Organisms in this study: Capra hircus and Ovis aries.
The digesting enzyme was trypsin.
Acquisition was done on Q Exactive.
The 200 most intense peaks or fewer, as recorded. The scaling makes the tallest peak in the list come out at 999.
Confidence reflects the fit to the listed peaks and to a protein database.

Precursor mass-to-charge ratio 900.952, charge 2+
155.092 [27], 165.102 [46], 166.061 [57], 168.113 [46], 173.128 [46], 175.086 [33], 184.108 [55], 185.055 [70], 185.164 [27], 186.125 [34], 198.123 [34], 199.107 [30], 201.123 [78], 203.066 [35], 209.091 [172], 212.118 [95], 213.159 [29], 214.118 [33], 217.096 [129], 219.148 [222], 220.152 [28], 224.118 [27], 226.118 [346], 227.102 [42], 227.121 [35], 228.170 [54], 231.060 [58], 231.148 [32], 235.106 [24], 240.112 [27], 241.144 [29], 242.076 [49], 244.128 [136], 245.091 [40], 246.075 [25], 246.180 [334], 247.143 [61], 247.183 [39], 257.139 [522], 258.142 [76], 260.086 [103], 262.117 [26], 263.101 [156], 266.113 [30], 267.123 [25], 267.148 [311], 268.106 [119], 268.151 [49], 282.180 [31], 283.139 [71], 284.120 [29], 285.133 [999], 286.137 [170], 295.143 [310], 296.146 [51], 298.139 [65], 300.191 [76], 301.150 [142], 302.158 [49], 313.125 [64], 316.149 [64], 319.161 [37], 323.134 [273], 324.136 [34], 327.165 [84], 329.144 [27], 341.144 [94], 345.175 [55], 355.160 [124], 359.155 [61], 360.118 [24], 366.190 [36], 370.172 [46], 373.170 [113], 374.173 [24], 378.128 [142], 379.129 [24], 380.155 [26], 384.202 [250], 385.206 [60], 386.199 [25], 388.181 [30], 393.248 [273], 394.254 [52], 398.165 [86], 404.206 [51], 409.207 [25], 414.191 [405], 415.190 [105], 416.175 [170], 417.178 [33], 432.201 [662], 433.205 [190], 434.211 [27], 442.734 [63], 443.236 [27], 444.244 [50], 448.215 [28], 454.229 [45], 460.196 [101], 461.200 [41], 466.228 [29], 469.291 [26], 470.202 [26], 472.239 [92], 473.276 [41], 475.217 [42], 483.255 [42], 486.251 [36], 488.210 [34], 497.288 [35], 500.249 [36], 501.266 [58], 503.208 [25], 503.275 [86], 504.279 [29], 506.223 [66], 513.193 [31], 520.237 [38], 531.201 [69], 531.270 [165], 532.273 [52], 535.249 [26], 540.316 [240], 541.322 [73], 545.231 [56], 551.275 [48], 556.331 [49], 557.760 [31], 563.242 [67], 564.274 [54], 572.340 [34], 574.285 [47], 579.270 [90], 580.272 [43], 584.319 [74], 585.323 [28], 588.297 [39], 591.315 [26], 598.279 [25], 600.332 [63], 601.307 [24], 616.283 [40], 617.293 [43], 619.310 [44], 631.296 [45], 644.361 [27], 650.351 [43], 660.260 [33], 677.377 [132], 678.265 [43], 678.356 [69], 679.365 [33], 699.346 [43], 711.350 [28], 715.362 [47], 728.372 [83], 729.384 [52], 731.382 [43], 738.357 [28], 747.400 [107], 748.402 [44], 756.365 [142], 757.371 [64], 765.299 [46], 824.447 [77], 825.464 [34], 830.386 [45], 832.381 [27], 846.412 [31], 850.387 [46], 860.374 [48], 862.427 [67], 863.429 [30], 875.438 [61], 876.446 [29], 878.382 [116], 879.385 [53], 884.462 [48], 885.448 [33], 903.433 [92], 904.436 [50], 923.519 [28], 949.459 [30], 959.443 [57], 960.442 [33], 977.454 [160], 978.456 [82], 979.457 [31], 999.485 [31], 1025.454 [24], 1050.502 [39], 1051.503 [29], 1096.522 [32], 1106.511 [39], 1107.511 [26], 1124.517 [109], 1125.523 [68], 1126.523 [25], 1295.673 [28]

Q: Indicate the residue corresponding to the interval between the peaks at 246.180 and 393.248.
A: The step is 147.068; phenylalanine (F) has residue mass 147.068 and matches it.

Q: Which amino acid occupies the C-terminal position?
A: Residue: lysine (K).

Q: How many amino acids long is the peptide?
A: 15 residues.

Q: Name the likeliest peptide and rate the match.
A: FN[Deamidated]DKGDSLVFHFFVK
Match confidence: 98%

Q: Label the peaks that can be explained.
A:
228.170	y2-H2O
235.106	a2
245.091	b2-H2O
246.075	b2-NH3
246.180	y2
247.183	y2 iso1
263.101	b2
360.118	b3-H2O
378.128	b3
379.129	b3 iso1
393.248	y3
394.254	y3 iso1
488.210	b4-H2O
506.223	b4
535.249	a5
540.316	y4
541.322	y4 iso1
545.231	b5-H2O
563.242	b5
631.296	b11²⁺
660.260	b6-H2O
677.377	y5
678.265	b6
765.299	b7
824.447	y6
850.387	a8
860.374	b8-H2O
878.382	b8
879.385	b8 iso1
923.519	y7
949.459	a9
959.443	b9-H2O
960.442	b9-H2O iso1
977.454	b9
978.456	b9 iso1
979.457	b9 iso2
1096.522	a10
1106.511	b10-H2O
1107.511	b10-H2O iso1
1124.517	b10
1125.523	b10 iso1
1126.523	b10 iso2
1295.673	y11

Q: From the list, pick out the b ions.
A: b2, b3, b4, b5, b6, b7, b8, b9, b10 and b11.

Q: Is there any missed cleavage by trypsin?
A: Cleavage was missed after K4, for a total of 1.

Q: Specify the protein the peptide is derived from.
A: Lipocalin/cytosolic fatty-acid binding domain-containing protein (LOC108634314, A0A452FCY4, Capra hircus), residues 65 to 79; the same sequence is also encoded elsewhere (other genes: 4).